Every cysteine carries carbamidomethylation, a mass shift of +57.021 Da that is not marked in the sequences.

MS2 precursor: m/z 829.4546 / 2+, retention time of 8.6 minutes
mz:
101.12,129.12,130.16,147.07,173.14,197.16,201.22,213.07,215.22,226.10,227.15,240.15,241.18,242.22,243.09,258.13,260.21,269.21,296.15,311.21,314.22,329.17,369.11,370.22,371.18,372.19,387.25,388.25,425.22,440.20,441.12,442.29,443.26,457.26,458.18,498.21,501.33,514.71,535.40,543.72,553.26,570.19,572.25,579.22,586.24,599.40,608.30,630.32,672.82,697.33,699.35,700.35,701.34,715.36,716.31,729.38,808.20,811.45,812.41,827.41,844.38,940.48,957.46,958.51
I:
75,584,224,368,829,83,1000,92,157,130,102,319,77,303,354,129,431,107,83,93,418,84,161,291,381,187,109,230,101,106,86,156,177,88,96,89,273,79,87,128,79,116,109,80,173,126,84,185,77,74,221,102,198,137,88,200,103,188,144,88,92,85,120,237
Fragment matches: y1 147.07, y2 260.21, y3 388.25, y4 501.33, y5 630.32, y6 701.34, y8 958.51, y10++ 608.30, y11++ 672.82, y12++ 729.38, b2 201.22, b3 314.22, b4 443.26, b5 572.25, b6 700.35, b8 957.46, b9++ 514.71, y1-H2O 129.12, y2-H2O 242.22, y3-H2O 370.22, y3-NH3 371.18, b3-H2O 296.15, b4-H2O 425.22, a2 173.14, b7-H2O or y7-H2O 811.45, b8-NH3 or y8-H2O 940.48
Proposed peptide: SLLEEKEQAEIQIK (confident, 99%)
Modified residues: none
Formula: C72H124N18O26
Theoretical neutral mass: 1656.8934 Da
Mass error: +0.7 ppm
Share of listed intensity explained: 60%
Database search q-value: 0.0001
Neutral mass: 1656.895 Da
Order not fixed by the main ion series: S1-L2, E7-Q8

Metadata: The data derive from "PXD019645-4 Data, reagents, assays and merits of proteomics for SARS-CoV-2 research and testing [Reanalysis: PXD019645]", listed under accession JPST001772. For digestion, trypsin was used. Acquisition instrument: Orbitrap Fusion Lumos. Fragment masses are of low resolution, good to about 0.5 m/z.